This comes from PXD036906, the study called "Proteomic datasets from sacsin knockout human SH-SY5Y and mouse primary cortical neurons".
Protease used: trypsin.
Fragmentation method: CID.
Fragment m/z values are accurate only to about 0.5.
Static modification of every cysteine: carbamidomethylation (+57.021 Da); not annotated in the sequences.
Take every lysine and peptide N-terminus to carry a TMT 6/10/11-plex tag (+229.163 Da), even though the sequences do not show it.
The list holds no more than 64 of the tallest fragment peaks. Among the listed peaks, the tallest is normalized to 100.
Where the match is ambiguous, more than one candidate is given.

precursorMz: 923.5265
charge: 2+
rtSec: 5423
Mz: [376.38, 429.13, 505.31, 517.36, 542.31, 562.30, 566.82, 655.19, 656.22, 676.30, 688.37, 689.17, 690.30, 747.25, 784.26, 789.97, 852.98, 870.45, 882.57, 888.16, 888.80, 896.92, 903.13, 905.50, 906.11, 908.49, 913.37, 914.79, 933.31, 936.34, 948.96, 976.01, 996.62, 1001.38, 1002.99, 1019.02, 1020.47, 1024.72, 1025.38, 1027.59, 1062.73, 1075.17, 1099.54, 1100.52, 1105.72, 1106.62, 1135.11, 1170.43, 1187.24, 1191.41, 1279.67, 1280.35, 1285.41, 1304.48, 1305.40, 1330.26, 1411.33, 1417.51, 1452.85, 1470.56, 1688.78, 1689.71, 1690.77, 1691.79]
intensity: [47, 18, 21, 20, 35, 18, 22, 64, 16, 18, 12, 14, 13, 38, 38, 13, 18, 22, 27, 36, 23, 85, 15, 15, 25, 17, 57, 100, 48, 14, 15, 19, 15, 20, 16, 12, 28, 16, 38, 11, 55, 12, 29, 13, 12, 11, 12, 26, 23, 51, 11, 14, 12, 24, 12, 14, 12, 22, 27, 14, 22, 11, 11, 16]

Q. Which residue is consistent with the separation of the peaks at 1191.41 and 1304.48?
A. Subtraction gives 113.07, which matches the residue mass of leucine or isoleucine (L/I) (113.08).

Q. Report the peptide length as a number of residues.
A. The peptide is 12 residues long.

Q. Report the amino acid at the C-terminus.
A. Lysine [K].

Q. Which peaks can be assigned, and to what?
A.
429.13: b2+
542.31: b3+
562.30: y3+
655.19: b4+
656.22: b4+ M+1
676.30: y4+
747.25: y5+
784.26: b5+
913.37: b6+
914.79: prec-H2O++
933.31: y6+
1099.54: b7+
1100.52: b7+ M+1
1170.43: b8+
1191.41: y8+
1304.48: y9+
1305.40: y9+ M+1
1417.51: y10+
1470.56: b11+

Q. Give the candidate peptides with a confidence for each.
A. AQLIEEWANSVK
Est. probability: 0.99

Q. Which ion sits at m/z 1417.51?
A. m/z 1417.51 is assigned as y10+, that is, the last 10 residues (LIEEWANSVK), charge 1+.